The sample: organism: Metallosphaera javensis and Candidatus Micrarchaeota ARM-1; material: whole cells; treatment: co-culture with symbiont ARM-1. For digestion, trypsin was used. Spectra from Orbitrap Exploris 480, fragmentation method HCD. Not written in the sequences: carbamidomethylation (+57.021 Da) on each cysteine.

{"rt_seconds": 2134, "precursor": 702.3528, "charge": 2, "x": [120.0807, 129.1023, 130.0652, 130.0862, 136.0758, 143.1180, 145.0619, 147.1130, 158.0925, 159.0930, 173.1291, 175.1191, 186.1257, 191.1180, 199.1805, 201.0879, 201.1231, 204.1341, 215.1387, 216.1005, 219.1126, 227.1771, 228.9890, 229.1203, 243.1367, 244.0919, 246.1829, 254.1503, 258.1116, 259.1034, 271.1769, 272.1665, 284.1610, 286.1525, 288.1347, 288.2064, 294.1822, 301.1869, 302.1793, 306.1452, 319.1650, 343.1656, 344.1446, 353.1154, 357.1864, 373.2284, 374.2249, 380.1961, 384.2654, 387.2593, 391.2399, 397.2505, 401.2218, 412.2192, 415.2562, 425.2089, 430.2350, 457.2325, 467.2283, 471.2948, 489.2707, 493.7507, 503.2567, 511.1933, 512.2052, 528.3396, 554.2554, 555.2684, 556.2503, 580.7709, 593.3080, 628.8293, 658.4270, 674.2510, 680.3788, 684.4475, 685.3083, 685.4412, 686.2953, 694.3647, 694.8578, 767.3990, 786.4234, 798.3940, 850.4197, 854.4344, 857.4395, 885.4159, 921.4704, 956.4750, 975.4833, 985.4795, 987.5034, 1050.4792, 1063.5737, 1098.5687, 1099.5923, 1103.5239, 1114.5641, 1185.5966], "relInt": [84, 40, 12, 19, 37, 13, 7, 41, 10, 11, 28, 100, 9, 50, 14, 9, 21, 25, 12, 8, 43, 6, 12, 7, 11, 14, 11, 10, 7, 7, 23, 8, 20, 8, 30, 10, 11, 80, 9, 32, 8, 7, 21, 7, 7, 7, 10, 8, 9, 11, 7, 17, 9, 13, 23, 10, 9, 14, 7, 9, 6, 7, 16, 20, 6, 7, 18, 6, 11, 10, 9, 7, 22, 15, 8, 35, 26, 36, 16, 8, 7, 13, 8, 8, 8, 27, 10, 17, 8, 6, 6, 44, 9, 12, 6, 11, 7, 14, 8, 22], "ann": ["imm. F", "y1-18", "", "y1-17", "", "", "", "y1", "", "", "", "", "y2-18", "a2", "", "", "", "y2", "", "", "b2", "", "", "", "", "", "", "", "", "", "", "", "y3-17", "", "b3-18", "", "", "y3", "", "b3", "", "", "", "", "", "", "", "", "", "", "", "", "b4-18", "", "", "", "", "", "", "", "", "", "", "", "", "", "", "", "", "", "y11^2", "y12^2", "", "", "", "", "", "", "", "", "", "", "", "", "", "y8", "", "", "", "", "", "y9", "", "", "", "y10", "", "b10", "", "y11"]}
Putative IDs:
* FASIMTSHLDPGK 0.99
Calculated mass: 1402.6915 Da
Precursor error: -0.3 ppm
Intensity explained: 37%
Order not shown by the fragments: T6-D10